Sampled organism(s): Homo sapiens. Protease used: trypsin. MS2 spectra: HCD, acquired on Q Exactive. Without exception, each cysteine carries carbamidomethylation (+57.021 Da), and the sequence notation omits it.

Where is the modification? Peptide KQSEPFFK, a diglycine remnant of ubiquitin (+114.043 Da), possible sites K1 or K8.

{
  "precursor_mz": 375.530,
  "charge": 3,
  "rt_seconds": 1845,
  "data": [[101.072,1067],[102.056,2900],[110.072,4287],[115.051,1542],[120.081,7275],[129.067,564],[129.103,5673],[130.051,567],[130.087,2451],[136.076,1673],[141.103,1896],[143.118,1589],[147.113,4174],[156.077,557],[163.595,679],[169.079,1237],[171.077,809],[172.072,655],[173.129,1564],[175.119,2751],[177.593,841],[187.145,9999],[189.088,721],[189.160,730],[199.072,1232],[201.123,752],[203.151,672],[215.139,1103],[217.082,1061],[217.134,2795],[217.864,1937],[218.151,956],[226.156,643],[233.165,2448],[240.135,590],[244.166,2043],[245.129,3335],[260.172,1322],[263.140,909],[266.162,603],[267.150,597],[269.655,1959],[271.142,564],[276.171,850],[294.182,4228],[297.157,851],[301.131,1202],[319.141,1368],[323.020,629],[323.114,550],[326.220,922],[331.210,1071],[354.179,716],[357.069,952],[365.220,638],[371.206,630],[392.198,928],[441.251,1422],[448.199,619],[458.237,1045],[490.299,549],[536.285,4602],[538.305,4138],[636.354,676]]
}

The residue carrying it is K1: K(+114.04)QSEPFFK. The modification must be on K1, not on K8, to fit y1 at 147.113, y2 at 294.182 and y4 at 538.305.

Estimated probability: 0.99
Ions assigned: imm(F) = 120.081; y1-H2O = 129.103; y2 = 294.182; y1 = 147.113; y4 = 538.305; imm(E) = 102.056; y1-NH3 = 130.087; y4²⁺ = 269.655; y3 = 441.251; imm(Q) = 101.072; b3 = 458.237; int. PFF = 392.198; y2-H2O = 276.171; b2-NH3²⁺ = 177.593; b2-NH3 = 354.179; b2 = 371.206